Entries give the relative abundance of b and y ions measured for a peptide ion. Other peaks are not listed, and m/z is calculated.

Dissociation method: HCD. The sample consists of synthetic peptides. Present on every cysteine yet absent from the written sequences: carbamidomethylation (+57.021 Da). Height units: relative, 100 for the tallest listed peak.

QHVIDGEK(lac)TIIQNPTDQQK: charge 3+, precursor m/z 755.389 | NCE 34
(1434.759 2) = b12
(1306.700 5) = b11
(1285.675 8) = y11
(1193.616 13) = b10
(1184.627 8) = y10
(1080.532 24) = b9
(1071.543 44) = y9
(979.484 18) = b8
(958.459 24) = y8
(830.400 54) = y7
(779.368 29) = b7
(716.357 100) = y6
(650.326 3) = b6
(619.305 10) = y5
(593.304 6) = b5
(540.770 11) = b9(2+)
(518.257 17) = y4
(490.246 10) = b8(2+)
(479.733 1) = y8(2+)
(478.277 8) = b4
(415.704 2) = y7(2+)
(403.230 11) = y3
(365.193 18) = b3
(358.682 12) = y6(2+)
(275.171 6) = y2
(266.125 12) = b2
(147.113 9) = y1

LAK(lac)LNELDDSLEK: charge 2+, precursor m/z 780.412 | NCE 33
(1375.695 24) = y11
(1175.579 100) = y10
(1062.495 53) = y9
(948.452 21) = y8
(819.409 19) = y7
(706.325 17) = y6
(476.271 14) = y4
(385.245 62) = b3
(276.155 14) = y2
(147.113 55) = y1

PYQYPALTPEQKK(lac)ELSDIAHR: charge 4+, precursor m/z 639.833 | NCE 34
(1396.754 2) = y11
(1268.696 11) = y10
(1140.601 31) = y9
(1031.520 2) = b9
(1003.039 9) = y17(2+)
(954.513 4) = y16(2+)
(940.485 33) = y8
(934.467 4) = b8
(918.994 6) = y15(2+)
(862.452 22) = y14(2+)
(833.419 25) = b7
(811.928 100) = y13(2+)
(811.442 24) = y7
(763.402 11) = y12(2+)
(720.335 53) = b6
(698.881 11) = y11(2+)
(698.358 42) = y6
(669.029 3) = y17(3+)
(649.298 4) = b5
(634.852 7) = y10(2+)
(611.326 18) = y5
(575.304 4) = y14(3+)
(570.804 1) = y9(2+)
(552.245 45) = b4
(541.621 31) = y13(3+)
(496.299 28) = y4
(406.225 2) = y7(2+)
(389.182 44) = b3
(383.215 23) = y3
(349.683 4) = y6(2+)
(312.178 11) = y2
(306.167 2) = y5(2+)
(261.123 15) = b2
(248.653 1) = y4(2+)
(192.111 1) = y3(2+)
(175.119 28) = y1

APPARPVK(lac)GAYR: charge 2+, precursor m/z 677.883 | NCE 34
(1186.669 9) = y10
(1180.647 32) = b11
(1018.579 8) = y8
(1017.584 17) = b10
(946.547 7) = b9
(889.525 8) = b8
(862.478 100) = y7
(642.365 27) = y11(2+)
(593.838 21) = y10(2+)
(590.827 4) = b11(2+)
(509.793 9) = y8(2+)
(509.296 5) = b10(2+)
(493.288 31) = b5
(473.777 9) = b9(2+)
(466.241 10) = y4
(337.187 8) = b4
(266.150 9) = b3
(175.119 77) = y1
(169.097 52) = b2

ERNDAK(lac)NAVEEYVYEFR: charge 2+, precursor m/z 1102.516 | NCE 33
(1918.882 9) = y15
(1882.845 28) = b15
(1804.839 9) = y14
(1753.803 6) = b14
(1689.812 61) = y13
(1618.775 18) = y12
(1590.739 9) = b13
(1491.671 12) = b12
(1418.659 28) = y11
(1328.608 27) = b11
(1304.616 27) = y10
(1233.579 21) = y9
(1199.565 20) = b10
(1134.510 29) = y8
(1070.522 21) = b9
(1037.995 52) = y16(2+)
(1005.468 30) = y7
(971.454 15) = b8
(900.417 14) = b7
(876.425 32) = y6
(786.374 11) = b6
(713.362 10) = y5
(664.807 14) = b11(2+)
(614.293 22) = y4
(600.286 3) = b10(2+)
(586.258 9) = b5
(535.765 5) = b9(2+)
(515.221 94) = b4
(486.231 5) = b8(2+)
(451.230 7) = y3
(400.194 9) = b3
(322.187 100) = y2
(286.151 14) = b2
(175.119 55) = y1

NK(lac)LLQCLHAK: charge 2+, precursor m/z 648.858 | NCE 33
(541.334 3) = b4
(468.293 7) = y4
(428.250 37) = b3
(355.209 27) = y3
(315.166 100) = b2
(218.150 8) = y2
(147.113 15) = y1

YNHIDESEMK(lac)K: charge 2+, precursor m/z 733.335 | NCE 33
(1319.557 5) = b10
(1188.557 17) = y9
(1119.441 18) = b9
(1051.498 66) = y8
(988.401 19) = b8
(938.414 100) = y7
(859.358 17) = b7
(823.387 20) = y6
(772.326 10) = b6
(694.344 19) = y5
(651.803 10) = y10(2+)
(643.283 11) = b5
(607.312 7) = y4
(594.782 80) = y9(2+)
(528.257 19) = b4
(478.269 29) = y3
(415.172 98) = b3
(347.229 69) = y2
(278.114 11) = b2
(147.113 43) = y1